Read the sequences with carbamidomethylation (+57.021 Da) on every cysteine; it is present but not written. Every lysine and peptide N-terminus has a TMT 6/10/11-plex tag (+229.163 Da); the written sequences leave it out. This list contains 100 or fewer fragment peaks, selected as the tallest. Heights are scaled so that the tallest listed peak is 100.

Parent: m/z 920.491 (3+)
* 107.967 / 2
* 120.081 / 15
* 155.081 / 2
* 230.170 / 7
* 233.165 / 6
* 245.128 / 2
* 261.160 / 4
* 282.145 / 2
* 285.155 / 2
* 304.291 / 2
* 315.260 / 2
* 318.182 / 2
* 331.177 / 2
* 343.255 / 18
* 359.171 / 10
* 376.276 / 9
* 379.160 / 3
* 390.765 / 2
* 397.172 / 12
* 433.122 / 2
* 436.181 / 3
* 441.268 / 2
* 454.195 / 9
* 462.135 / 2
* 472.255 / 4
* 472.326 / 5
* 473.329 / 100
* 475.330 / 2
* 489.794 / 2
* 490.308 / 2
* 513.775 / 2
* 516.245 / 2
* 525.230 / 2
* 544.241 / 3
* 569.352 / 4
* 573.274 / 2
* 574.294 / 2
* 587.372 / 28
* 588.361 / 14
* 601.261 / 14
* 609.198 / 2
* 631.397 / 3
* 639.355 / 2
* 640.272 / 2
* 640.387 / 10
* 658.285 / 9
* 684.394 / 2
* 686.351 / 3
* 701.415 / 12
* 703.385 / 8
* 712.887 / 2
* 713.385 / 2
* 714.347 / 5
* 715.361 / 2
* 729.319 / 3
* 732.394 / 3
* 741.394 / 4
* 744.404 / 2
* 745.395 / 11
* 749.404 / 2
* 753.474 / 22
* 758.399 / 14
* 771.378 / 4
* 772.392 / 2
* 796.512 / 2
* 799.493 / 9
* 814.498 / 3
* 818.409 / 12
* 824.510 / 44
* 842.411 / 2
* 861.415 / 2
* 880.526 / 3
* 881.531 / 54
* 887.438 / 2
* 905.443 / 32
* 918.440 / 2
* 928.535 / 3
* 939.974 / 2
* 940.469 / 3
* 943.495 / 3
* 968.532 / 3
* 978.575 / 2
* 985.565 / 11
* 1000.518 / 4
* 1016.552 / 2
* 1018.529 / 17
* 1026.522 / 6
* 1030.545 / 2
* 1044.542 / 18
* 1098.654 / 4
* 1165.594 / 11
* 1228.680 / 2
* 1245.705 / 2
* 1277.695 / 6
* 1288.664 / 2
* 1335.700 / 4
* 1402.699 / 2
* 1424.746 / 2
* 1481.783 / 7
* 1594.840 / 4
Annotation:
376.276  y1 +K
473.329  y2 +P
588.361  y3 +D
703.385  y4 +D
818.409  y5 +D
905.443  y6 +S
1018.529  y7 +L
1165.594  y8 +F
1335.700  y10 +GL
939.974  y15++
343.255  b1 +I
569.352  b3 +PE
640.387  b4 +A
753.474  b5 +L
824.510  b6 +A
881.531  b7 +G
978.575  b8 +P
1277.695  b11 +PSD
1481.783  b13 +FG
686.351  y4-NH3
887.438  y6-H2O
1000.518  y7-H2O
574.294  y8-H2O++
315.260  a1
796.512  a6
155.081  internal GP
233.165  internal LF-CO
261.160  internal LF
282.145  internal PPS
318.182  internal FGL
397.172  internal PPSD
433.122  internal SDDD
544.241  internal PPSDF
601.261  internal PPSDFG
120.081  Imm-F
230.170  intact tag
940.469  y15++ isotope
Hits:
1) IPEALAGPPSDFGLFLSDDDPK - firm
Mods: only the fixed ones
Share of listed intensity explained: 63%
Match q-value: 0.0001
Source protein: Talin 1 (Tln1, G3V852)
Measured neutral mass: 2758.451 Da
Residues the ladder does not order: P2-E3, P9-D11
Apparently also in the isolation window: IEGSEPTTPFNLFIGNLNPNK/3 at m/z 920.84, with y3 587.372, y4 701.415, b5 745.395, y5 814.498, b7 943.495, y7 985.565, b8 1044.542, y8 1098.654, b10 1288.664, b11 1402.699

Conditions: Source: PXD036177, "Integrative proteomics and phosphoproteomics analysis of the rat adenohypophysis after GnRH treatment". This one is from Rattus norvegicus. Experimental condition: material: adenohypophysis; multiplexed conditions: negative control and GnRH (gonadorelin) treated. Peptides were generated by digestion with trypsin. Instrument used: Q Exactive HF. Fragmentation used: HCD.